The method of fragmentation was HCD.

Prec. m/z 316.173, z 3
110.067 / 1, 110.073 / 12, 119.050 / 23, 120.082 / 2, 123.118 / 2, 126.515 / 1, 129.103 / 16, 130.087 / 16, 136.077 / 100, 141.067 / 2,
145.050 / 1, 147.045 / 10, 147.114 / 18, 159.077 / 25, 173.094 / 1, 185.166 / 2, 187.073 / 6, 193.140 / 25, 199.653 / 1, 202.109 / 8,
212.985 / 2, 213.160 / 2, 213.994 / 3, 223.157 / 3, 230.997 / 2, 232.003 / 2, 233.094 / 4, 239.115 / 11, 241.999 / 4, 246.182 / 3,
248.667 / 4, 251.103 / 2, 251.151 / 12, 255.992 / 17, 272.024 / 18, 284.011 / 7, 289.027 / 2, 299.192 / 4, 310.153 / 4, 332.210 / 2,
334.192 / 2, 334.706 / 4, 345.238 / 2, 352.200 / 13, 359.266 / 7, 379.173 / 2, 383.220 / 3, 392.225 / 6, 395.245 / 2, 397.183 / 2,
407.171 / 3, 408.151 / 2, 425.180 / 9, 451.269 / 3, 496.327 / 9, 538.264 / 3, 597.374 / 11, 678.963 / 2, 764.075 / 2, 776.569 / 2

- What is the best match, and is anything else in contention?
  * YDATHLVK	very high, 99%

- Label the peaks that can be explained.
  147.114 y1+, 246.182 y2+, 359.266 y3+, 496.327 y4+, 248.667 y4++, 597.374 y5+, 299.192 y5++, 334.706 y6++, 392.225 y7++, 129.103 y1-H2O+, 130.087 y1-NH3+, 383.220 y7-H2O++, 251.103 a2+, 159.077 DA-CO internal, 173.094 AT internal, 185.166 LV-CO internal, 187.073 DA internal, 213.160 LV internal, 223.157 HL-CO internal, 239.115 TH internal, 251.151 HL internal, 310.153 ATH internal, 352.200 THL internal, 425.180 DATH internal, 451.269 THLV internal, 110.073 H immonium, 136.077 Y immonium